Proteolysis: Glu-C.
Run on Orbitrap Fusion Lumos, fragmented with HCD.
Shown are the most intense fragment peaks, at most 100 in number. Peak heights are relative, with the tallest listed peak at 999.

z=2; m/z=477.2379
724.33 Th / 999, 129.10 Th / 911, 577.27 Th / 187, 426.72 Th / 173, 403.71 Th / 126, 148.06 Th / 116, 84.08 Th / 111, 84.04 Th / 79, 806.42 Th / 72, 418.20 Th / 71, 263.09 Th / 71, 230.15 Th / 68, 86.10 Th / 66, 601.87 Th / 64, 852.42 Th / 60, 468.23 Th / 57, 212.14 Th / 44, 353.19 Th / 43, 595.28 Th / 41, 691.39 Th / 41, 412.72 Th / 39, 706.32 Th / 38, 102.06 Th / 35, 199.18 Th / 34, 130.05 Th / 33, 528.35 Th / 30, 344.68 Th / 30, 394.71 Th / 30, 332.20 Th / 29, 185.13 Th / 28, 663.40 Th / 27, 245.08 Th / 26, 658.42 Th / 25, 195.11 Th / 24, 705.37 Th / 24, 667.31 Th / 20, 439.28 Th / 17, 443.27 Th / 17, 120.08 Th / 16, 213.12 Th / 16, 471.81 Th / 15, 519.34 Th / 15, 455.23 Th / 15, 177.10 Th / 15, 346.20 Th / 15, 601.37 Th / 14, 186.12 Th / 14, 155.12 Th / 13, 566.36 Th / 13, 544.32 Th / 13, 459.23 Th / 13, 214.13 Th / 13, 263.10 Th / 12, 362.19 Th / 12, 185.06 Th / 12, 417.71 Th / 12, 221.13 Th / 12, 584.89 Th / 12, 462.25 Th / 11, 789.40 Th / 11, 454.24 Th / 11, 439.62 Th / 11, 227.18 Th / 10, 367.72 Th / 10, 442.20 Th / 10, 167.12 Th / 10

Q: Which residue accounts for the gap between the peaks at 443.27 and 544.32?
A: The gap comes to 101.05. The residue that fits is threonine (T), residue mass 101.05.

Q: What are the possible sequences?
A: TKGRTFDE - almost certain, 99%

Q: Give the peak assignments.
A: 724.33 -> y_6, 426.72 -> y_7²⁺, 403.71 -> b_7²⁺, 148.06 -> y_1, 84.08 -> Imm-K-NH3, 84.04 -> Imm-E-H2O, 806.42 -> b_7, 418.20 -> y_7-NH3²⁺, 263.09 -> y_2, 230.15 -> b_2, 852.42 -> y_7, 468.23 -> precursor-H2O²⁺, 212.14 -> b_2-H2O, 691.39 -> b_6, 706.32 -> y_6-H2O, 102.06 -> Imm-E, 130.05 -> y_1-H2O, 394.71 -> b_7-H2O²⁺, 663.40 -> a_6, 245.08 -> y_2-H2O, 667.31 -> y_5, 443.27 -> b_4, 120.08 -> Imm-F, 213.12 -> b_2-NH3, 346.20 -> b_6²⁺, 186.12 -> int KG, 544.32 -> b_5, 214.13 -> int GR, 263.10 -> int FD, 417.71 -> y_7-H2O²⁺, 462.25 -> int GRTF, 789.40 -> b_7-NH3

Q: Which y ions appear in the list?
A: y1, y2, y5, y6 and y7.